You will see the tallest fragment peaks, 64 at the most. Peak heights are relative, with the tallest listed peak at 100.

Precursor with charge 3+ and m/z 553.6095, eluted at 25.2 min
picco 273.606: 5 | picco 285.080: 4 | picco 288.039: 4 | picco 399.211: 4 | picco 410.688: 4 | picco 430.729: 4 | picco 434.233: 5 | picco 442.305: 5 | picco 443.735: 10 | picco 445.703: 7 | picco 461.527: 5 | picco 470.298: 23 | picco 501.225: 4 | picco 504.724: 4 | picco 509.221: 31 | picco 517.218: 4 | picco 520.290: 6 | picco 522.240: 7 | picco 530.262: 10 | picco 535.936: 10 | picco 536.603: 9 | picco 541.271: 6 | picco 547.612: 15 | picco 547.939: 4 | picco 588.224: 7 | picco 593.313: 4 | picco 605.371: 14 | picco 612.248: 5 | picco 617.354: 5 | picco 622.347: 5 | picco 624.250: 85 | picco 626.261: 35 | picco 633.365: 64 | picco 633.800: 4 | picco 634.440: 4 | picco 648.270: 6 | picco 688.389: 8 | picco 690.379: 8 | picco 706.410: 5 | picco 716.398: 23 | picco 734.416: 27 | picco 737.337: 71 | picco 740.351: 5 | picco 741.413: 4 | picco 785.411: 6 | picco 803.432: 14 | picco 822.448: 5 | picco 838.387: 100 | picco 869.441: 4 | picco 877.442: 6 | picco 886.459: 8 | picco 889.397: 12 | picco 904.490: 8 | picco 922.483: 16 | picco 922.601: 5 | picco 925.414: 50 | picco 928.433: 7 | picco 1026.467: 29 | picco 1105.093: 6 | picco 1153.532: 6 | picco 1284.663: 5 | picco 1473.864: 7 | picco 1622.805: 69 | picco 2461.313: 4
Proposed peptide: KDILYTSTLDC[Carbamidomethyl]AMK (confidence 99%)
Modifications: carbamidomethylation on C11 | Calculated mass: 1657.8055 Da | Intensity explained: 62% | Bonds covered: 7 of 13 | From protein: ADP/ATP translocase (AM587_10010352, W2IDF1) | Location: 258-271 | Organism: Phytophthora nicotianae | Precursor neutral mass: 1657.807 Da | Order not shown by the fragments: K1-L4, C11-K14
Peak identities:
  410.69 y7-H2O(2+)
  442.31 a4
  470.30 b4
  504.72 y9-H2O(2+)
  509.22 y4
  547.61 parent-H2O(3+)
  547.94 parent-NH3(3+)
  605.37 a5
  624.25 y5
  633.37 b5
  716.40 b6-H2O
  734.42 b6
  737.34 y6
  803.43 b7-H2O
  838.39 y7
  904.49 b8-H2O
  922.48 b8
  925.41 y8
  1026.47 y9

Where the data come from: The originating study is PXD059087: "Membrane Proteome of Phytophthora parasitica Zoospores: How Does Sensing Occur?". Species of origin: Phytophthora nicotianae. Sample details: material: zoospore flagella membrane fraction; time: zoospore stage; medium: V8 liquid medium, then 2% water agar for 7 days, zoospores released in water; extract: membrane-enriched (Mem-PER), SDS-PAGE gel band in-gel tryptic digest. Proteolytic enzyme: trypsin. Instrument for these spectra: timsTOF Pro.